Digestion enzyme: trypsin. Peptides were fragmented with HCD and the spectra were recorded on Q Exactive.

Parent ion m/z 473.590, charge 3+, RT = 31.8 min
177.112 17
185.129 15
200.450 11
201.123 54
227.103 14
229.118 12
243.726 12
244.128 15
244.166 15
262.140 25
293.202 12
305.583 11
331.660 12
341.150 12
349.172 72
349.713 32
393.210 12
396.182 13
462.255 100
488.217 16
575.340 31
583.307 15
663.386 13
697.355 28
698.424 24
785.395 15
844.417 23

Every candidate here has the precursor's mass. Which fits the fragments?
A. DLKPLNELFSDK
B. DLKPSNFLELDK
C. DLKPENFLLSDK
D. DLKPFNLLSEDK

C, sequence DLKPENFLLSDK.

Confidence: 0.99
Assigned peaks:
262.140,y2
349.172,y3
462.255,y4
575.340,y5
229.118,b2
583.307,b5
697.355,b6
844.417,b7
244.128,y2-H2O
201.123,a2
227.103,int(PE)
488.217,int(PENF)